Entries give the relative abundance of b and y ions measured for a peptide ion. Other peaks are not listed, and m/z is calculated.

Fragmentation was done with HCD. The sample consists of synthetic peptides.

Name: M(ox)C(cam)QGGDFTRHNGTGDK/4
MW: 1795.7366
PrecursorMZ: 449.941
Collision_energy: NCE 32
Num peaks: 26
147.113 65 y1
262.140 8 y2
308.073 39 b2
319.161 29 y3
364.670 10 y7 2+
378.188 52 y10 3+
416.530 15 y11 3+
420.209 23 y4
435.537 21 y12 3+
436.132 23 b3
442.720 18 y8 2+
454.545 100 y13 3+
477.230 48 y5
493.153 11 b4
493.244 94 y9 2+
497.231 13 y14 3+
535.213 11 b9 2+
550.574 21 y15 3+
566.778 76 y10 2+
591.273 24 y6
624.292 28 y11 2+
652.803 24 y12 2+
665.202 18 b6
681.313 41 y13 2+
728.332 10 y7
745.343 12 y14 2+

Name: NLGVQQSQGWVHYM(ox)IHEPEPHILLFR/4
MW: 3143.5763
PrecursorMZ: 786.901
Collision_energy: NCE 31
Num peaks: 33
175.119 18 y1
228.134 100 b2
285.156 77 b3
322.187 4 y2
384.224 17 b4
399.753 6 y6 2+
435.271 4 y3
448.279 47 y7 2+
512.283 3 b5
548.355 13 y4
561.327 25 y9 2+
625.848 3 y10 2+
640.341 4 b6
650.001 5 y15 3+
661.440 14 y5
694.378 11 y11 2+
764.058 6 y18 3+
806.744 5 y19 3+
824.437 5 y13 2+
835.755 22 y20 3+
866.417 9 b22 3+
878.441 12 y21 3+
895.551 28 y7
905.969 16 y14 2+
921.127 11 y22 3+
973.157 19 y24 3+
974.499 26 y15 2+
1012.476 29 b17 2+
1024.033 8 y16 2+
1121.647 66 y9
1145.583 14 y18 2+
1250.689 11 y10
1253.128 8 y20 2+

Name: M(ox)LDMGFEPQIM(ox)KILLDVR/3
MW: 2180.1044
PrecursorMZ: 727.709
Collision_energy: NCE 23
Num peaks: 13
175.119 20 y1
261.127 45 b2
274.187 43 y2
376.154 36 b3
507.194 23 b4
671.400 48 y11 2+
711.284 35 b6
735.921 11 y12 2+
809.455 33 y13 2+
837.966 100 y14 2+
903.486 61 y15 2+
954.469 40 b16 2+
961.000 98 y16 2+

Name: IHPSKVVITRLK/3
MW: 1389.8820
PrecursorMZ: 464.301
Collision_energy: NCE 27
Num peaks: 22
147.113 2 y1
251.150 31 b2
260.197 1 y2
315.719 1 y5 2+
331.703 1 b6 2+
365.253 2 y6 2+
381.237 2 b7 2+
414.787 1 y7 2+
416.298 1 y3
437.779 1 b8 2+
478.834 3 y8 2+
517.346 7 y4
522.350 3 y9 2+
563.330 1 b5
570.877 100 y10 2+
630.430 11 y5
639.406 3 y11 2+
662.398 1 b6
729.498 10 y6
828.567 5 y7
956.661 1 y8
1043.693 1 y9

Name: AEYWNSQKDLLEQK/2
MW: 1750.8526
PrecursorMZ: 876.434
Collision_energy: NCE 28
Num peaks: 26
147.113 56 y1
201.087 63 b2
275.171 35 y2
364.150 100 b3
404.214 23 y3
517.298 11 y4
550.230 31 b4
561.746 14 b9 2+
601.822 8 y10 2+
630.382 17 y5
664.273 17 b5
694.862 28 y11 2+
745.409 15 y6
751.305 13 b6
776.394 58 y12 2+
840.915 9 y13 2+
873.504 15 y7
879.363 12 b7
1001.563 9 y8
1088.595 25 y9
1122.485 62 b9
1202.638 31 y10
1235.569 46 b10
1348.653 30 b11
1388.717 10 y11
1477.696 33 b12

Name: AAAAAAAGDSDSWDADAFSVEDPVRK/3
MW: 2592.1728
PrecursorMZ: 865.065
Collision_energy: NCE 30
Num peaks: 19
143.081 40 b2
147.113 28 y1
214.119 100 b3
285.156 72 b4
356.193 73 b5
427.230 47 b6
498.267 13 b7
499.335 66 y4
743.405 10 y6
929.505 11 y8
1048.464 75 y19 2+
1076.573 13 y9
1083.982 79 y20 2+
1119.501 70 y21 2+
1147.611 26 y10
1155.019 37 y22 2+
1190.538 11 y23 2+
1262.638 13 y11
1333.675 11 y12

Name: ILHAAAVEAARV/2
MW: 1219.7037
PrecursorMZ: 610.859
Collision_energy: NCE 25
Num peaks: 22
118.086 1 y1
227.175 3 b2
274.187 1 y2
345.224 1 y3
364.234 24 b3
416.262 4 y4
435.271 12 b4
497.775 100 y10 2+
506.309 9 b5
545.304 7 y5
552.320 10 b11 2+
554.317 11 y11 2+
577.346 6 b6
644.373 8 y6
676.414 4 b7
715.410 13 y7
786.447 22 y8
805.457 1 b8
857.484 26 y9
876.494 1 b9
947.531 1 b10
994.543 6 y10

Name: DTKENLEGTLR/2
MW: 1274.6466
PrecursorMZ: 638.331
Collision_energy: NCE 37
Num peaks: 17
175.119 24 y1
217.082 4 b2
288.203 5 y2
345.177 3 b3
389.251 3 y3
446.272 41 y4
474.219 12 b4
530.293 19 y9 2+
575.315 39 y5
580.817 5 y10 2+
588.262 2 b5
688.399 30 y6
701.346 1 b6
802.442 76 y7
830.389 1 b7
931.484 100 y8
1059.579 13 y9

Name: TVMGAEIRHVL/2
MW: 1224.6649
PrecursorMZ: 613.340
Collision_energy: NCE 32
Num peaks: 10
132.102 7 y1
201.123 54 b2
513.282 38 y9 2+
524.330 14 y4
637.414 18 y5
766.457 16 y6
837.494 20 y7
858.450 10 b8
894.516 67 y8
1025.556 100 y9

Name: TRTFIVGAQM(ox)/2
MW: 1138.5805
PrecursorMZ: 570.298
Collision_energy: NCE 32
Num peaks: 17
166.053 100 y1
258.156 6 b2
294.112 28 y2
359.204 4 b3
359.716 1 b6 2+
365.149 8 y3
388.227 2 b7 2+
422.170 13 y4
423.745 2 b8 2+
506.272 15 b4
521.239 12 y5
619.356 58 b5
634.323 2 y6
718.425 83 b6
775.446 57 b7
846.483 81 b8
974.542 61 b9